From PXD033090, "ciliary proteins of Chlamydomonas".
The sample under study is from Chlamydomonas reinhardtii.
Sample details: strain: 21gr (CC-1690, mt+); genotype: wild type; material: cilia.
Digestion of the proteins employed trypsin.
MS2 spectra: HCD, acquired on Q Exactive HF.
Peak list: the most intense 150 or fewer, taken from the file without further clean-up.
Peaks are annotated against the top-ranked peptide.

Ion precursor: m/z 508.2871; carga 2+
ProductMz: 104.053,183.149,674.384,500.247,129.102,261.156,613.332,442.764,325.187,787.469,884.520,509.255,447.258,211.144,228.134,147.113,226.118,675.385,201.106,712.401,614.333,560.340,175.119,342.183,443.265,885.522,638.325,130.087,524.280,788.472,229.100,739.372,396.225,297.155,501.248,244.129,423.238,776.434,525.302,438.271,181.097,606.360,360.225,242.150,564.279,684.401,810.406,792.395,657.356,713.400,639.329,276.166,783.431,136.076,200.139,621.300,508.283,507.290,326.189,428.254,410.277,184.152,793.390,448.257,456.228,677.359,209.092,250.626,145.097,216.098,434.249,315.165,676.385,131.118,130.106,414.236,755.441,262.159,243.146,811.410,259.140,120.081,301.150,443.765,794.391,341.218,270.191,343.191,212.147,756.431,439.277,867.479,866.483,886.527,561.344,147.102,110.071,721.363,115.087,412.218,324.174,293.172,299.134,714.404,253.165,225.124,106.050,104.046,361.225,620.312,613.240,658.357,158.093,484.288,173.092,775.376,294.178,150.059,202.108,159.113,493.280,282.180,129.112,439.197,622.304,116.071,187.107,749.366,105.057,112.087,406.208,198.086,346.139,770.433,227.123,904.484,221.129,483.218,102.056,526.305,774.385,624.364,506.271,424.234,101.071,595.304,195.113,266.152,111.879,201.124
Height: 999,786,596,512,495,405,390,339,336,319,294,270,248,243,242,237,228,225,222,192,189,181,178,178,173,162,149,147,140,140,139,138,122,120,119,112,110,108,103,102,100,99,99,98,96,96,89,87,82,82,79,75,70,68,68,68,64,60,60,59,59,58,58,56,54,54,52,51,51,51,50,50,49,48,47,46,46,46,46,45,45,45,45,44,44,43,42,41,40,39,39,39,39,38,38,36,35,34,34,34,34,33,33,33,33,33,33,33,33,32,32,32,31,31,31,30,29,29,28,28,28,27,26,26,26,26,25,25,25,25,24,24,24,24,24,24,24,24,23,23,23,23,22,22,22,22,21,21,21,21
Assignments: [(147.113, "y1"), (261.156, "y2"), (360.225, "y3"), (447.258, "y4"), (560.340, "y5"), (674.384, "y6"), (787.469, "y7"), (884.520, "y8"), (442.764, "y8 2+"), (229.100, "b2"), (342.183, "b3"), (456.228, "b4"), (129.102, "y1-H2O"), (130.087, "y1-NH3"), (243.146, "y2-H2O"), (244.129, "y2-NH3"), (657.356, "y6-NH3"), (434.249, "y8-NH3 2+"), (324.174, "b3-H2O"), (439.197, "b4-NH3"), (201.106, "a2"), (508.283, "p 2+"), (159.113, "int(SV-CO)"), (183.149, "int(PI-CO)"), (187.107, "int(SV)"), (200.139, "int(IN-CO)"), (201.124, "int(LS)"), (211.144, "int(PI)"), (228.134, "int(IN)"), (297.155, "int(NLS-H2O)"), (301.150, "int(SVN)"), (315.165, "int(NLS)"), (325.187, "int(PIN)"), (341.218, "int(INL)"), (414.236, "int(NLSV)"), (428.254, "int(INLS)"), (438.271, "int(PINL)"), (525.302, "int(PINLS)"), (104.053, "M immonium"), (105.057, "M immonium isotope"), (130.106, "y1-H2O isotope"), (184.152, "int(PI-CO) isotope"), (202.108, "a2 isotope"), (212.147, "int(PI) isotope"), (262.159, "y2 isotope"), (326.189, "int(PIN) isotope"), (361.225, "y3 isotope"), (439.277, "int(PINL) isotope"), (443.265, "y8 2+ isotope"), (443.765, "y8 2+ 2nd isotope"), (448.257, "y4 isotope"), (526.305, "int(PINLS) isotope"), (561.344, "y5 isotope"), (658.357, "y6-NH3 isotope"), (675.385, "y6 isotope"), (676.385, "y6 2nd isotope"), (788.472, "y7 isotope"), (885.522, "y8 isotope"), (886.527, "y8 2nd isotope")]
Putative peptide: MPINLSVNK (99%)
Mods: none
Calculated mass: 1014.5532 Da
Error: +6.3 ppm
Explained intensity: 60%
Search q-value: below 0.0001